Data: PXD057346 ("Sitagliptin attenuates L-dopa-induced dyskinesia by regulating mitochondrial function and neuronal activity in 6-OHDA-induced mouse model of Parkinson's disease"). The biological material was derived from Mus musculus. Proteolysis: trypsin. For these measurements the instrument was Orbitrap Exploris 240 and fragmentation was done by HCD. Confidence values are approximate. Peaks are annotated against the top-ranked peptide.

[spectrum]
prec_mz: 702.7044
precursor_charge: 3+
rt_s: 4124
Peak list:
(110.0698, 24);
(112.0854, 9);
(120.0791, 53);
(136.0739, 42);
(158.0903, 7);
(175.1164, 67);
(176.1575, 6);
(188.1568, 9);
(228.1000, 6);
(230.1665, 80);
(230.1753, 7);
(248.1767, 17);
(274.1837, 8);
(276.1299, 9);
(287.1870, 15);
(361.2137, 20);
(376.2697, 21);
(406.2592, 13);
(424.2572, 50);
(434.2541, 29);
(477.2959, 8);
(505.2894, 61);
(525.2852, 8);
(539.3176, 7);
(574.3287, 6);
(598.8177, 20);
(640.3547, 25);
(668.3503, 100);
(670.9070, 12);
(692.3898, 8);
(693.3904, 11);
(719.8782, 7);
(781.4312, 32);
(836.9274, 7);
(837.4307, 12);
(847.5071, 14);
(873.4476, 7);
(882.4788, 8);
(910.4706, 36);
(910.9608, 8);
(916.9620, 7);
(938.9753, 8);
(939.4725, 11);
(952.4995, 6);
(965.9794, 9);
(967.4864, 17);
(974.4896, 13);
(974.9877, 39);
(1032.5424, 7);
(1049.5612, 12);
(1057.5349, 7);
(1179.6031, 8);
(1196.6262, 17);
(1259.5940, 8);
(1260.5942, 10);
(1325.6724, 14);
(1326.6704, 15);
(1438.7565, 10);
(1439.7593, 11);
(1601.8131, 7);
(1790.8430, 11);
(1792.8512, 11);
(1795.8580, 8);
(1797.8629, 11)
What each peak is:
668.3503 → b4
230.1665 → cleaved tag
175.1164 → y1
505.2894 → b3
120.0791 → F immonium
424.2572 → y5 2+
136.0739 → Y immonium
910.4706 → b6
781.4312 → b5
434.2541 → b2
640.3547 → a4
361.2137 → y3
598.8177 → y8 2+
1196.6262 → y8
1326.6704 → y9 iso1
287.1870 → b1
847.5071 → y5
1325.6724 → y9
406.2592 → a2
1049.5612 → y7
837.4307 → y12 2+ iso1
1439.7593 → y10 iso1
1438.7565 → y10
1260.5942 → b9 iso1
112.0854 → R-NH3 immonium
882.4788 → a6
1179.6031 → y8-NH3
477.2959 → a3
525.2852 → y7 2+
1259.5940 → b9
274.1837 → y2
916.9620 → b12 2+
719.8782 → y10 2+
158.0903 → y1-NH3
1032.5424 → y7-NH3
836.9274 → y12 2+
873.4476 → b11 2+
1057.5349 → b7
1601.8131 → y11
574.3287 → internal K[TMT6plex]ES
Likeliest peptide: [TMT6plex]-GFAYIEFSDK[TMT6plex]ESVR
Confidence: 99%
Mass error: -13.5 ppm
Intensity explained: 75%
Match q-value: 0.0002